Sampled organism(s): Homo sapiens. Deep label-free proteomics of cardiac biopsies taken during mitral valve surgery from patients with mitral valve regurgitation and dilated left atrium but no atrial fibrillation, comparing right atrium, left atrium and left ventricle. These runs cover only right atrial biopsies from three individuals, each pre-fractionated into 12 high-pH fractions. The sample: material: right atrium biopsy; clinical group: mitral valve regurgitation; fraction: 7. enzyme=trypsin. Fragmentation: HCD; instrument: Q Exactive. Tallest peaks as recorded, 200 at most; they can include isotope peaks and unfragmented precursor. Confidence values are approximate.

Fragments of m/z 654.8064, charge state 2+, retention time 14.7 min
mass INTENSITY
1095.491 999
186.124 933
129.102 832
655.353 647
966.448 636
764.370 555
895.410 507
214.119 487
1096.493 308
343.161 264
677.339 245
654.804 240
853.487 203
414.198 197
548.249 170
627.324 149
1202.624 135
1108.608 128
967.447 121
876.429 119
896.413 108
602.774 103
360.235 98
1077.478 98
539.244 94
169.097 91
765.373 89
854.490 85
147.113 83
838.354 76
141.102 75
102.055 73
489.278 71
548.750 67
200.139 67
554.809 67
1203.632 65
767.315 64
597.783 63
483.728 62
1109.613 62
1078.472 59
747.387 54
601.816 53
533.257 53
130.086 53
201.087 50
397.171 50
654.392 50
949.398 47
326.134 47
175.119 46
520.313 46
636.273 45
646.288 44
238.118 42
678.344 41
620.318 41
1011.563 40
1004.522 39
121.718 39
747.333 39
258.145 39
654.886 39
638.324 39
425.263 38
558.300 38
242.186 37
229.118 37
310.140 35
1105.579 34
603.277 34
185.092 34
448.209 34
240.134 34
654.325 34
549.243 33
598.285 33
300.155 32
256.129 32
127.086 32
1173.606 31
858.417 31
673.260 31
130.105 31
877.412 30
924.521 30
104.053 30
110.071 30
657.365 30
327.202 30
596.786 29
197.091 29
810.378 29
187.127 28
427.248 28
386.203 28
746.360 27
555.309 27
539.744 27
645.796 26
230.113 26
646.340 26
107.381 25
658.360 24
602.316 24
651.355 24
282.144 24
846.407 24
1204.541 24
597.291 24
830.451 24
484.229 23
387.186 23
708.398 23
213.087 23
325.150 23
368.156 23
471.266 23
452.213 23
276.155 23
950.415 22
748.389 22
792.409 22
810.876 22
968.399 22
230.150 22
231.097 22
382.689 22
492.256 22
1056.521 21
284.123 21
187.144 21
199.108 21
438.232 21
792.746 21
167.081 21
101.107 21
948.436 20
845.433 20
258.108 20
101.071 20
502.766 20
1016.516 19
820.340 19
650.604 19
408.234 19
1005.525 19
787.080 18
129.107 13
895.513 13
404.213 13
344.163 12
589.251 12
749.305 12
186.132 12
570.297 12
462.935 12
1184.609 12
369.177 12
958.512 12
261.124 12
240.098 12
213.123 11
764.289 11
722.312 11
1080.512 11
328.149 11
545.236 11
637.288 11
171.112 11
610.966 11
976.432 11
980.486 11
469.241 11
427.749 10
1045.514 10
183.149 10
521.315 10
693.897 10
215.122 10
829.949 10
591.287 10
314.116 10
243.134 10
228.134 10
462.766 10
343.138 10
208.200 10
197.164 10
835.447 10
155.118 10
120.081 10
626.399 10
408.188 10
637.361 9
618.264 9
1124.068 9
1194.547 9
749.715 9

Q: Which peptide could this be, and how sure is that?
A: NVEAMSGMEGRK
Confidence: 99%
Close rivals: n/a

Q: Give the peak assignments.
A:
m/z 101.11: imm(K)
m/z 102.06: imm(E)
m/z 104.05: imm(M)
m/z 129.10: y1-H2O
m/z 130.09: y1-NH3
m/z 130.11: y1-H2O isotope
m/z 147.11: y1
m/z 186.12: a2
m/z 187.13: a2 isotope
m/z 197.09: b2-NH3
m/z 201.09: internal EA
m/z 214.12: b2
m/z 215.12: b2 isotope
m/z 229.12: internal VE
m/z 282.14: internal VEA-H2O
m/z 300.16: internal VEA
m/z 325.15: b3-H2O
m/z 326.13: b3-NH3
m/z 343.16: b3
m/z 344.16: b3 isotope
m/z 360.24: y3
m/z 382.69: y7^2+
m/z 386.20: a4
m/z 397.17: b4-NH3
m/z 414.20: b4
m/z 448.21: y8^2+
m/z 471.27: y4-H2O
m/z 483.73: y9^2+
m/z 484.23: y9^2+ isotope
m/z 489.28: y4
m/z 539.24: y10-H2O^2+
m/z 539.74: y10-H2O^2+ isotope
m/z 545.24: b5
m/z 548.25: y10^2+
m/z 548.75: y10^2+ isotope
m/z 597.78: y11^2+
m/z 598.29: y11^2+ isotope
m/z 620.32: y5
m/z 645.80: precursor-H2O^2+
m/z 646.29: precursor-NH3^2+
m/z 654.80: precursor^2+
m/z 677.34: y6
m/z 678.34: y6 isotope
m/z 746.36: y7-H2O
m/z 764.37: y7
m/z 765.37: y7 isotope
m/z 820.34: b8
m/z 895.41: y8
m/z 896.41: y8 isotope
m/z 948.44: y9-H2O
m/z 966.45: y9
m/z 967.45: y9 isotope
m/z 1077.48: y10-H2O
m/z 1078.47: y10-H2O isotope
m/z 1095.49: y10
m/z 1096.49: y10 isotope

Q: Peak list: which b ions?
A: b2, b3, b4, b5 and b8.